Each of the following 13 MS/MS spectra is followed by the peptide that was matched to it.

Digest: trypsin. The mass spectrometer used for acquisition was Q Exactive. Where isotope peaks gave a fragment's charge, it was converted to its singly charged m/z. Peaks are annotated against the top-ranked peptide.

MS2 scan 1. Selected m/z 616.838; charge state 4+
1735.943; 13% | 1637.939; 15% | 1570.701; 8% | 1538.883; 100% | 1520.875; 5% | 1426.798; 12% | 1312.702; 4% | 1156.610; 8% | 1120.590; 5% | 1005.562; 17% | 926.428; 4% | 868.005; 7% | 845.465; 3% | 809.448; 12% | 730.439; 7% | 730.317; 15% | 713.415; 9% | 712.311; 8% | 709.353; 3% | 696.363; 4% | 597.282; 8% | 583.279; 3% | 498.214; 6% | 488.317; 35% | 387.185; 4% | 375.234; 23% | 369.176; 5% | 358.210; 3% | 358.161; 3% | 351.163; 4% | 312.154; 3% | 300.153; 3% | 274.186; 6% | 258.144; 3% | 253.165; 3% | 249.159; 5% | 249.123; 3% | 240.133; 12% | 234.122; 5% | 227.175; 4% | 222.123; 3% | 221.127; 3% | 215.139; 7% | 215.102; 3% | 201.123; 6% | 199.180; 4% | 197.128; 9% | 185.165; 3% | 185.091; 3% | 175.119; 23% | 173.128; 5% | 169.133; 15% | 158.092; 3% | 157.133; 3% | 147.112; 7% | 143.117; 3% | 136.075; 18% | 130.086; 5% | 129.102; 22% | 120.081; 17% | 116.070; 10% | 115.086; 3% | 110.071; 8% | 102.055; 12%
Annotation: 1538.883 -> y13, 488.317 -> y4, 375.234 -> y3, 175.119 -> y1, 730.317 -> b6, 1637.939 -> y14, 169.133 -> int(PV-CO), 240.133 -> b2-H2O, 102.055 -> a1, 197.128 -> int(PV), 713.415 -> y12++, 712.311 -> b6-H2O, 597.282 -> b5-H2O, 1156.610 -> y10, 730.439 -> y6, 215.139 -> int(LT), 868.005 -> y15++, 201.123 -> int(TV), 498.214 -> b4-H2O, 274.186 -> y2, 173.128 -> int(TV-CO), 1520.875 -> y13-H2O, 369.176 -> b3-H2O, 199.180 -> int(LL-CO), 1312.702 -> y11, 926.428 -> b8, 227.175 -> int(LL), 387.185 -> b3, 158.092 -> y1-NH3, 185.091 -> b3-H2O++, 215.102 -> int(VD), 258.144 -> b2, 358.210 -> y3-NH3, 845.465 -> y7, 312.154 -> int(VDP), 358.161 -> int(EEV)
Peptide candidates:
1. EKEEVDPVLLRPVDDLELTVR - 99%
Theoretical neutral mass: 2463.3221 Da

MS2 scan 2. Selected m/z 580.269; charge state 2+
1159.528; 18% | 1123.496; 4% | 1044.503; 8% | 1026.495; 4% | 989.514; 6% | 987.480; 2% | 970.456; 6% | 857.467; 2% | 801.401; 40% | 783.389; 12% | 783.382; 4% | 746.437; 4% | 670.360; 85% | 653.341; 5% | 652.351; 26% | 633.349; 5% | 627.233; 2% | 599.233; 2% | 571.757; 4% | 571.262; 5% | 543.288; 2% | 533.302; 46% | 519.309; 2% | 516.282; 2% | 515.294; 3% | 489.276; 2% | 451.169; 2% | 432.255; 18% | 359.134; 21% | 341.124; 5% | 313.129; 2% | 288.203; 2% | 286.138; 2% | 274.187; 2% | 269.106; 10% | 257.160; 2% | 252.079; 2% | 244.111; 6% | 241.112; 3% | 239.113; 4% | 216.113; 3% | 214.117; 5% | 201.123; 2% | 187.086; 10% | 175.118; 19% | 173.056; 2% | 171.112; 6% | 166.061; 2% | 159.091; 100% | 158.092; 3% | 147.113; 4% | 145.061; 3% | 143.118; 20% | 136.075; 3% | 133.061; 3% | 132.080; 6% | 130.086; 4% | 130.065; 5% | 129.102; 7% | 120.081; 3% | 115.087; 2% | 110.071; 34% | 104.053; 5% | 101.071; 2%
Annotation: 159.091 -> Imm-W, 670.360 -> y6, 533.302 -> y5, 801.401 -> y7, 110.071 -> Imm-H, 652.351 -> y6-H2O, 359.134 -> b3, 175.118 -> y1, 1159.528 -> precursor, 432.255 -> y4, 783.389 -> y7-H2O, 269.106 -> int(MH), 1044.503 -> y9, 970.456 -> y8-NH3, 653.341 -> y6-NH3, 104.053 -> Imm-M, 571.262 -> precursor-H2O++, 341.124 -> b3-H2O, 239.113 -> int(HT), 1026.495 -> y9-H2O, 571.757 -> precursor-NH3++, 515.294 -> y5-H2O, 158.092 -> y1-NH3, 241.112 -> int(MH-CO), 145.061 -> a2, 274.187 -> y2, 987.480 -> y8, 173.056 -> b2, 599.233 -> a5, 627.233 -> b5, 516.282 -> y5-NH3, 257.160 -> y2-NH3, 201.123 -> int(TV)
Peptide candidates:
1. DGWMHTGTVR - 99%
Theoretical neutral mass: 1158.5240 Da

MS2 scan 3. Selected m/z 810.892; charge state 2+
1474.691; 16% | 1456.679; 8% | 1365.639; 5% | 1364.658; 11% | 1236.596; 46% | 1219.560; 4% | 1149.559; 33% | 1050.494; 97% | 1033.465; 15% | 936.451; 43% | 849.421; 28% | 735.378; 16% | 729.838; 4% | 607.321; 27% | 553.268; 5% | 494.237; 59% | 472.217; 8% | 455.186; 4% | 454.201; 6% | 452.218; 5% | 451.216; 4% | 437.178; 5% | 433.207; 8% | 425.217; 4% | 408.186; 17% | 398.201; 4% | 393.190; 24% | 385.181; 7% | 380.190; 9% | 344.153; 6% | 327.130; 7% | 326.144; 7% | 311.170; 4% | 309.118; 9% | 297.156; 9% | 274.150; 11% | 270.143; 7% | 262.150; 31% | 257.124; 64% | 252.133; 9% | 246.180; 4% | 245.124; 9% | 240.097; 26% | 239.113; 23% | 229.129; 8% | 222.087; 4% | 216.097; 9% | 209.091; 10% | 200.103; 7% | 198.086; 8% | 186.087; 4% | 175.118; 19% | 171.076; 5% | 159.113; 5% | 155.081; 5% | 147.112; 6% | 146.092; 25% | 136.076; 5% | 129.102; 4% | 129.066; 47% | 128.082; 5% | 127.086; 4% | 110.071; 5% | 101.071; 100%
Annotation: 101.071 -> a2, 1050.494 -> y9, 257.124 -> b3, 494.237 -> y4, 129.066 -> b2, 1236.596 -> y11, 936.451 -> y8, 1149.559 -> y10, 262.150 -> y2, 849.421 -> y7, 607.321 -> y5, 240.097 -> b3-NH3, 393.190 -> y3, 239.113 -> b3-H2O, 175.118 -> y1, 735.378 -> y6, 1474.691 -> y13-H2O, 1033.465 -> y9-NH3, 1364.658 -> y12, 245.124 -> y2-NH3, 216.097 -> int(QS), 229.129 -> a3, 198.086 -> int(QS-H2O), 433.207 -> int(LTMS), 472.217 -> b5, 385.181 -> b4, 200.103 -> int(AQ), 326.144 -> int(QQS-H2O), 454.201 -> b5-H2O, 344.153 -> int(QQS), 553.268 -> b6-H2O, 425.217 -> y7++, 455.186 -> b5-NH3, 1219.560 -> y11-NH3
Peptide candidates:
1. GAQQSVNSNQLTMSR - 99%
Theoretical neutral mass: 1619.7686 Da

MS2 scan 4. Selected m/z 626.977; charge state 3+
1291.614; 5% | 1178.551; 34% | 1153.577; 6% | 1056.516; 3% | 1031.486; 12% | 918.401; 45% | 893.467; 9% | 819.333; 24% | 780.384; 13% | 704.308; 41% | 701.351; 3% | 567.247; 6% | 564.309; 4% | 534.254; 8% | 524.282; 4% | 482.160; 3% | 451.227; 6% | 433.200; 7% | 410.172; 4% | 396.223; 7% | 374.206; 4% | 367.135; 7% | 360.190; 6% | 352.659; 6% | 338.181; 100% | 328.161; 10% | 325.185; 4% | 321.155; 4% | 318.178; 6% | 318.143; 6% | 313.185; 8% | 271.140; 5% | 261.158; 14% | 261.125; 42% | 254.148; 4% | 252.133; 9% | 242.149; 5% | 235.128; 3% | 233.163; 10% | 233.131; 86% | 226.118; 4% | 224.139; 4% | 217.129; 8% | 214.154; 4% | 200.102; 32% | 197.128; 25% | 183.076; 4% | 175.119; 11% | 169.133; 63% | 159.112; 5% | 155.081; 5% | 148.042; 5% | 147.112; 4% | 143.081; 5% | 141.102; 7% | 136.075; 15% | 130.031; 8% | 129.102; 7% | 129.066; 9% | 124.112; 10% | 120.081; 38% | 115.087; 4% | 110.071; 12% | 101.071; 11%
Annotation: 338.181 -> y2, 233.131 -> a2, 918.401 -> y7, 261.125 -> b2, 704.308 -> y5, 120.081 -> Imm-F, 1178.551 -> y9, 200.102 -> int(AQ), 197.128 -> b2-CH4SO, 819.333 -> y6, 136.075 -> Imm-Y, 261.158 -> int(IF), 110.071 -> Imm-H, 1031.486 -> y8, 175.119 -> y1, 101.071 -> Imm-Q, 328.161 -> int(GAAQ), 233.163 -> int(IF-CO), 129.066 -> int(GA), 313.185 -> int(AQI), 396.223 -> b5-CH4SO, 367.135 -> int(DHN), 567.247 -> y4, 318.143 -> b3, 352.659 -> y5++, 143.081 -> int(AA), 242.149 -> int(QI), 271.140 -> int(AAQ), 321.155 -> y2-NH3, 254.148 -> b3-CH4SO, 410.172 -> y6++, 325.185 -> b4-CH4SO, 115.087 -> int(AA-CO), 214.154 -> int(QI-CO), 524.282 -> b6-CH4SO, 482.160 -> int(DHND), 701.351 -> y11-H2O++
Peptide candidates:
1. M[+15.9949]LGAAQIFIVDHNDYR - 99%
Theoretical neutral mass: 1877.9094 Da

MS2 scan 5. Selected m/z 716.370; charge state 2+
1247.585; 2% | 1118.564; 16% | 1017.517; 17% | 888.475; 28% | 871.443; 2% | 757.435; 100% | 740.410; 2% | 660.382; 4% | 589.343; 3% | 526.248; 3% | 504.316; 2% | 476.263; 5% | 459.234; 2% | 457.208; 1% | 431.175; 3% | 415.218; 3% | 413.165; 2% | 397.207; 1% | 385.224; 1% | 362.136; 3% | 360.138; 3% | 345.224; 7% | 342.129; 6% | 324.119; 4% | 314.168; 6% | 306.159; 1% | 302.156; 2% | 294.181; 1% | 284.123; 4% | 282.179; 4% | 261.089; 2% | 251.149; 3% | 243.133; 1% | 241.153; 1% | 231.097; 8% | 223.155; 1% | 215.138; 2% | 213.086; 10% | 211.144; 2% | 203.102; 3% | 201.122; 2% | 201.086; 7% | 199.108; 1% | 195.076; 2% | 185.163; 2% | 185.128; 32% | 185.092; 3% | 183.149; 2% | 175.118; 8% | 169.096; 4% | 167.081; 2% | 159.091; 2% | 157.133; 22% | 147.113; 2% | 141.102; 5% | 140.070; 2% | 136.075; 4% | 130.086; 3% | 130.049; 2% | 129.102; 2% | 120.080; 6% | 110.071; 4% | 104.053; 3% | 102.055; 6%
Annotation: 757.435 -> y7, 185.128 -> b2, 888.475 -> y8, 157.133 -> a2, 1017.517 -> y9, 1118.564 -> y10, 213.086 -> int(ET-H2O), 231.097 -> int(ET), 175.118 -> y1, 201.086 -> int(AE), 345.224 -> y3, 102.055 -> Imm-E, 342.129 -> int(ETE-H2O), 314.168 -> b3, 476.263 -> y4, 141.102 -> int(PA-CO), 169.096 -> int(PA), 660.382 -> y6, 282.179 -> int(PAL), 526.248 -> b5-H2O, 431.175 -> int(AETE), 589.343 -> y5, 203.102 -> int(ET-CO), 360.138 -> int(ETE), 362.136 -> int(TEM), 415.218 -> b4, 104.053 -> Imm-M, 740.410 -> y7-NH3, 261.089 -> int(EM), 459.234 -> y4-NH3, 871.443 -> y8-NH3, 397.207 -> b4-H2O
Peptide candidates:
1. LAETEMPALMGLR - 99%
Theoretical neutral mass: 1430.7262 Da

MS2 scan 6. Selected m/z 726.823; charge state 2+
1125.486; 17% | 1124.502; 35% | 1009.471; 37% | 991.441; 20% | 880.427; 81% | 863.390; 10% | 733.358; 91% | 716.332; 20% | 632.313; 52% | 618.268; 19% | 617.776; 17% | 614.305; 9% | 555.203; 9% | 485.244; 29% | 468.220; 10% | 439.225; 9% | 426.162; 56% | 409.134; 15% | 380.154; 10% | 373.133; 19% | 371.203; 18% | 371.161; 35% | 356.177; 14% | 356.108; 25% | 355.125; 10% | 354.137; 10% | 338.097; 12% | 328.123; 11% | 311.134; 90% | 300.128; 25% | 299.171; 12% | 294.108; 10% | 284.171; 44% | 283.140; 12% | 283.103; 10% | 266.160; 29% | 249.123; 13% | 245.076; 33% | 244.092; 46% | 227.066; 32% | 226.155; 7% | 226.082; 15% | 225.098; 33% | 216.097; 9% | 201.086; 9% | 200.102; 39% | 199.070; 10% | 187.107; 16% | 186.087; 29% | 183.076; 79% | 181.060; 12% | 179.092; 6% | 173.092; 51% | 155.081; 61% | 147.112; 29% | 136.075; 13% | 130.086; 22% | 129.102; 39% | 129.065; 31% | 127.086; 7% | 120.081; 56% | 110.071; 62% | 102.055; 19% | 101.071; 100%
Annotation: 101.071 -> Imm-Q, 733.358 -> y6, 311.134 -> b3-H2O, 880.427 -> y7, 183.076 -> b2-H2O, 110.071 -> Imm-H, 426.162 -> b4-H2O, 120.081 -> Imm-F, 632.313 -> y5, 173.092 -> a2, 244.092 -> int(QD), 284.171 -> y2, 129.102 -> y1-H2O, 200.102 -> int(AQ), 1009.471 -> y8, 1124.502 -> y9, 245.076 -> int(DE), 225.098 -> int(SH), 227.066 -> int(DE-H2O), 266.160 -> y2-H2O, 147.112 -> y1, 485.244 -> y4, 130.086 -> y1-NH3, 716.332 -> y6-NH3, 102.055 -> a1, 618.268 -> y10-NH3++, 373.133 -> int(QDE), 371.203 -> y3, 617.776 -> y10-H2O++, 249.123 -> int(FT), 468.220 -> y4-NH3, 355.125 -> int(QDE-H2O), 216.097 -> int(QD-CO), 201.086 -> b2, 555.203 -> b5-H2O, 614.305 -> y5-H2O
Peptide candidates:
1. EAQDEFTFNSHK - 99%
Theoretical neutral mass: 1451.6317 Da

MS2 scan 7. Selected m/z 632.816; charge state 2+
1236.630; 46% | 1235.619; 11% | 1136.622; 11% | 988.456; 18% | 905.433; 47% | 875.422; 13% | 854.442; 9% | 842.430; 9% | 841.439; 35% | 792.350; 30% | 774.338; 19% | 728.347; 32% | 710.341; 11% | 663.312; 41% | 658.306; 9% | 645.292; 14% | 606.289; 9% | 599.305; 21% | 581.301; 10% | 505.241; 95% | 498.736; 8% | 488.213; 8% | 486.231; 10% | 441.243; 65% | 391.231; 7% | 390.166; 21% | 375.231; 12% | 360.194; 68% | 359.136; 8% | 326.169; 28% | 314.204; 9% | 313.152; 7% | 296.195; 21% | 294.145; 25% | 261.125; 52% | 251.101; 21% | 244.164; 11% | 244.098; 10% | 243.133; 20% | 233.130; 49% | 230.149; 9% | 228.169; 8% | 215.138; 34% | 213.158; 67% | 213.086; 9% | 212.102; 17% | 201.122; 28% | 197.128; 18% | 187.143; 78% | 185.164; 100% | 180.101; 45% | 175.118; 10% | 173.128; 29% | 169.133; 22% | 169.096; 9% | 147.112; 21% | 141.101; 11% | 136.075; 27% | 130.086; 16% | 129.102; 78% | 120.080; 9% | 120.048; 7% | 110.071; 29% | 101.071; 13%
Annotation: 185.164 -> a2, 505.241 -> y4, 129.102 -> y1-H2O, 360.194 -> b3, 213.158 -> b2, 441.243 -> y4-CH4SO, 905.433 -> y8, 663.312 -> y6, 841.439 -> y8-CH4SO, 792.350 -> y7, 294.145 -> y2, 147.112 -> y1, 390.166 -> int(M[+15.9949]LE), 296.195 -> b3-CH4SO, 774.338 -> y7-H2O, 130.086 -> y1-NH3, 645.292 -> y6-H2O, 606.289 -> y5, 230.149 -> y2-CH4SO, 488.213 -> y4-NH3, 359.136 -> int(PNM[+15.9949])
Peptide candidates:
1. VLM[+15.9949]LEGTPNM[+15.9949]K - 99%
Theoretical neutral mass: 1263.6203 Da

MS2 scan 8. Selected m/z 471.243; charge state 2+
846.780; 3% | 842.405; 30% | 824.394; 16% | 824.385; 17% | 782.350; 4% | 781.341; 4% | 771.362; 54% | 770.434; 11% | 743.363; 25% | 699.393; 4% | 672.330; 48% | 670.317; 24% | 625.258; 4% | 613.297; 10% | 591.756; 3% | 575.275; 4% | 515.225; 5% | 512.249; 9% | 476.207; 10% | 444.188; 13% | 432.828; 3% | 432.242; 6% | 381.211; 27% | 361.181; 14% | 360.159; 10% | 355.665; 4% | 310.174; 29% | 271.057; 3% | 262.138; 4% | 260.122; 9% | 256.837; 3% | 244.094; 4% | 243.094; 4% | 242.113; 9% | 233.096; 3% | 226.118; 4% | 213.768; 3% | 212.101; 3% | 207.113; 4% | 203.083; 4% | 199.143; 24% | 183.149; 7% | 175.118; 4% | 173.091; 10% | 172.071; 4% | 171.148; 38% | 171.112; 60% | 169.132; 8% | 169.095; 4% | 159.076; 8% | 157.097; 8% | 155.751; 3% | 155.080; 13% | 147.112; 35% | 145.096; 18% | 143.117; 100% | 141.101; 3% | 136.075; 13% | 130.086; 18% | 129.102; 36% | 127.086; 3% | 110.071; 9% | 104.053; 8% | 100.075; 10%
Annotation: 143.117 -> a2, 171.112 -> b2, 771.362 -> y7, 129.102 -> y1-H2O, 147.112 -> y1, 842.405 -> y8, 310.174 -> y2, 381.211 -> y3, 670.317 -> y6, 130.086 -> y1-NH3, 145.096 -> int(AT-CO), 824.394 -> y8-H2O, 136.075 -> Imm-Y, 155.080 -> int(AT-H2O), 173.091 -> int(AT), 613.297 -> y5, 242.113 -> int(TGT-H2O), 512.249 -> y4, 260.122 -> int(TGT), 104.053 -> Imm-M, 159.076 -> int(TG), 203.083 -> int(MA), 233.096 -> int(TM)
Peptide candidates:
1. VATGTMAYK - 99%
Theoretical neutral mass: 940.4688 Da

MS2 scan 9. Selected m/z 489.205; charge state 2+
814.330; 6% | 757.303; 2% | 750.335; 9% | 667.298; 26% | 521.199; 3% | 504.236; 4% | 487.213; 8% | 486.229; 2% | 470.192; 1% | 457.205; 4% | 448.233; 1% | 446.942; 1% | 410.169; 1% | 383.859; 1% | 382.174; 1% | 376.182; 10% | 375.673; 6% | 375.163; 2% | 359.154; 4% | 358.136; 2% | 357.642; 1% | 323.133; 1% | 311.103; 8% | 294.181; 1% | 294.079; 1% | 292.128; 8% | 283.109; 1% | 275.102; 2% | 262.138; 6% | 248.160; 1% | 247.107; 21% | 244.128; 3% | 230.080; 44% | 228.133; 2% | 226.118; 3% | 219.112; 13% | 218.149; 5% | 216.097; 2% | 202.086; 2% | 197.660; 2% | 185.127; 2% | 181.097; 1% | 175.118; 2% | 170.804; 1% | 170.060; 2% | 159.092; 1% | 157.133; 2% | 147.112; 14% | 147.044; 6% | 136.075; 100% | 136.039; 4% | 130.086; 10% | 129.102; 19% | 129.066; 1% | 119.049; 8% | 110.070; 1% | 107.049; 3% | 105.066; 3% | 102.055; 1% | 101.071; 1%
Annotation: 136.075 -> Imm-Y, 667.298 -> y5, 247.107 -> b2-CH4SO, 129.102 -> y1-H2O, 147.112 -> y1, 376.182 -> y3, 130.086 -> y1-NH3, 750.335 -> y6-CH4SO, 487.213 -> y4-NH3, 292.128 -> int(YQ), 311.103 -> b2, 814.330 -> y6, 262.138 -> y2, 359.154 -> y3-NH3, 457.205 -> precursor-CH4SO++, 504.236 -> y4, 244.128 -> y2-H2O, 486.229 -> y4-H2O, 410.169 -> b3-CH4SO, 283.109 -> a2, 101.071 -> Imm-Q
Peptide candidates:
1. YM[+15.9949]YQNDK - 99%
Theoretical neutral mass: 976.3960 Da

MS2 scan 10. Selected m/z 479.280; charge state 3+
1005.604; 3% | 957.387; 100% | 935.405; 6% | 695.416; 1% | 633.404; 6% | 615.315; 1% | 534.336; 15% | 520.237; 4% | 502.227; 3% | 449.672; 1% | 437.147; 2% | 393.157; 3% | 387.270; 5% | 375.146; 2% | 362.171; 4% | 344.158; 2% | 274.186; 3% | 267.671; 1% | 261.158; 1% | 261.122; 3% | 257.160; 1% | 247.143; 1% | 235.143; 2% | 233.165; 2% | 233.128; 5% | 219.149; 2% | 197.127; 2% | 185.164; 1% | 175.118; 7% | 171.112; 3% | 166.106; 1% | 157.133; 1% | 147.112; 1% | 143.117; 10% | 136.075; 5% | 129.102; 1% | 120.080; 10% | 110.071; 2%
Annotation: 534.336 -> y4, 143.117 -> a2, 120.080 -> Imm-F, 175.118 -> y1, 633.404 -> y5, 387.270 -> y3, 136.075 -> Imm-Y, 520.237 -> int(PYTSA), 362.171 -> int(PYT), 171.112 -> b2, 274.186 -> y2, 1005.604 -> y9, 344.158 -> int(PYT-H2O), 257.160 -> y2-NH3, 267.671 -> y4++
Peptide candidates:
1. AVPYTSAIVFLVR - 99%
Theoretical neutral mass: 1434.8235 Da

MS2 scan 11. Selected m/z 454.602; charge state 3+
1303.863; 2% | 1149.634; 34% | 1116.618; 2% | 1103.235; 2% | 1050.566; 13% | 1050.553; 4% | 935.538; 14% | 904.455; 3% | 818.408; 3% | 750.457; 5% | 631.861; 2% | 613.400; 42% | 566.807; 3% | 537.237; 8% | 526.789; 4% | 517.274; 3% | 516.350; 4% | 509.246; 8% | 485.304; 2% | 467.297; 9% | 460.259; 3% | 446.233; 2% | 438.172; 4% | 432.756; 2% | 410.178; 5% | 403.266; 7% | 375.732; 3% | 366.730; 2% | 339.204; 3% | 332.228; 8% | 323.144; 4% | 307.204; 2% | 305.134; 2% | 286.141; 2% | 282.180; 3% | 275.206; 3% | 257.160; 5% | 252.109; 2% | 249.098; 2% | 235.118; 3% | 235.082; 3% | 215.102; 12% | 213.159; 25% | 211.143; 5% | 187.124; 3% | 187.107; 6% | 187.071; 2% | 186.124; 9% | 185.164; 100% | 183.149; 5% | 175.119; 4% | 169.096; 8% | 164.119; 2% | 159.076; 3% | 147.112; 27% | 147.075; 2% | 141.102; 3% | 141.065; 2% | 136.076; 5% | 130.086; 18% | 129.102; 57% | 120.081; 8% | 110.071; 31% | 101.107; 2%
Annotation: 185.164 -> a2, 129.102 -> y1-H2O, 613.400 -> y6, 1149.634 -> y11, 110.071 -> Imm-H, 147.112 -> y1, 213.159 -> b2, 130.086 -> y1-NH3, 935.538 -> y9, 1050.566 -> y10, 215.102 -> int(VD), 467.297 -> int(PLAGK), 186.124 -> int(GK), 332.228 -> y3, 403.266 -> y4, 187.107 -> int(VD-CO), 183.149 -> int(PL-CO), 211.143 -> int(PL), 750.457 -> y7, 257.160 -> int(AGK), 438.172 -> int(DANH), 323.144 -> int(ANH), 516.350 -> y5, 159.076 -> int(DA-CO), 282.180 -> int(PLA), 235.118 -> int(HP), 517.274 -> y10-NH3++, 275.206 -> y2, 339.204 -> int(PLAG), 566.807 -> y11-NH3++, 187.124 -> int(GK) isotope, 375.732 -> y7++, 286.141 -> int(VDA), 252.109 -> int(NH), 307.204 -> y6++, 187.071 -> int(DA), 101.107 -> Imm-K, 631.861 -> y12++, 432.756 -> y8++
Peptide candidates:
1. VIVDANHPLAGKK - 99%
Theoretical neutral mass: 1360.7827 Da

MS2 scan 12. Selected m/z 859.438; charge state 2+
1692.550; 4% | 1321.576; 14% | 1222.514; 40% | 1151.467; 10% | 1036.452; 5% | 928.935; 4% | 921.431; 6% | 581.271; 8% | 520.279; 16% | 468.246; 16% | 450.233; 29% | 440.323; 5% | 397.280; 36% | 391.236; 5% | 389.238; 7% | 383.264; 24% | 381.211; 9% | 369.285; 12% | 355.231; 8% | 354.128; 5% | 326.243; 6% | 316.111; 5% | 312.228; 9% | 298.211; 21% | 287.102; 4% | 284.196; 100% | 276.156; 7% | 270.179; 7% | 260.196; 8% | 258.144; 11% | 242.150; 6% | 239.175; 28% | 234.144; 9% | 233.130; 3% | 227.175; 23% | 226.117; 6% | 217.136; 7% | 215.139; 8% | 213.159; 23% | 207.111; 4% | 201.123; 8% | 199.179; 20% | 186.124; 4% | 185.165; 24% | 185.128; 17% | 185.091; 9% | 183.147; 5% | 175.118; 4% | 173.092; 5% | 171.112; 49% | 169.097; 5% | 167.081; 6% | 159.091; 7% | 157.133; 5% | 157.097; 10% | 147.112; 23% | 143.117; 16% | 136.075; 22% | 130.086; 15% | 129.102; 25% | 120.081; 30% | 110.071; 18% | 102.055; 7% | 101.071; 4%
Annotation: 284.196 -> b3, 171.112 -> b2, 1222.514 -> y11, 397.280 -> b4, 129.102 -> y1-H2O, 147.112 -> y1, 298.211 -> int(AIL), 520.279 -> y4, 143.117 -> a2, 130.086 -> y1-NH3, 1321.576 -> y12, 369.285 -> a4, 258.144 -> y2-H2O, 276.156 -> y2, 389.238 -> y3, 102.055 -> Imm-E, 921.431 -> y8, 326.243 -> int(ILV), 1036.452 -> y9
Peptide candidates:
1. VAILVADDSNAEMLEK - 99%
Theoretical neutral mass: 1716.8604 Da

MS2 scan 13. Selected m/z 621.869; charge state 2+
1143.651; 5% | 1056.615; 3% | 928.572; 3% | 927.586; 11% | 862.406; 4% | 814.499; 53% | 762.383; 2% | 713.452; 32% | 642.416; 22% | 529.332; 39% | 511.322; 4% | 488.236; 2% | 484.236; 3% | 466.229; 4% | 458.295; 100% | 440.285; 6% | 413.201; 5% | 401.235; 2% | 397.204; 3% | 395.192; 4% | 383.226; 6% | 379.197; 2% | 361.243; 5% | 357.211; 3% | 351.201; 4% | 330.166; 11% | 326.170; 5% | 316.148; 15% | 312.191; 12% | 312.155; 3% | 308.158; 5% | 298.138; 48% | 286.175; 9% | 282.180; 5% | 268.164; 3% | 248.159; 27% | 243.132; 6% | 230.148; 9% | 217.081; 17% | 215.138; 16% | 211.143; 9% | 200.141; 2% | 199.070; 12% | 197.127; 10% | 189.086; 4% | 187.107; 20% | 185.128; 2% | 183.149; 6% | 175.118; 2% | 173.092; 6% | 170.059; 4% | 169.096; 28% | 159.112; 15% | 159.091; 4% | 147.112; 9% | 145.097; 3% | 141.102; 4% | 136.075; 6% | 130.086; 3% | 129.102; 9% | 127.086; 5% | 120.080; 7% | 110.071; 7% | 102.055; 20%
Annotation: 458.295 -> y4, 814.499 -> y8, 298.138 -> b3-H2O, 529.332 -> y5, 713.452 -> y7, 169.096 -> b2-H2O, 248.159 -> y2, 642.416 -> y6, 102.055 -> Imm-E, 187.107 -> b2, 217.081 -> int(SE), 215.138 -> int(LT), 159.112 -> a2, 316.148 -> b3, 199.070 -> int(SE-H2O), 312.191 -> int(PLT), 330.166 -> int(SEL), 927.586 -> y9, 197.127 -> int(LT-H2O), 211.143 -> int(PL), 147.112 -> y1, 129.102 -> y1-H2O, 286.175 -> int(LTA), 230.148 -> y2-H2O, 440.285 -> y4-H2O, 243.132 -> int(EL), 383.226 -> int(APLT), 183.149 -> int(PL-CO), 173.092 -> int(TA), 282.180 -> int(IAP), 361.243 -> y3, 1143.651 -> y11, 511.322 -> y5-H2O, 189.086 -> int(SE-CO), 268.164 -> int(LTA-H2O), 1056.615 -> y10, 312.155 -> int(SEL-H2O), 130.086 -> y1-NH3, 357.211 -> int(TAIA), 145.097 -> int(TA-CO), 185.128 -> int(AI)
Peptide candidates:
1. VSELTAIAPLTK - 99%
Theoretical neutral mass: 1241.7231 Da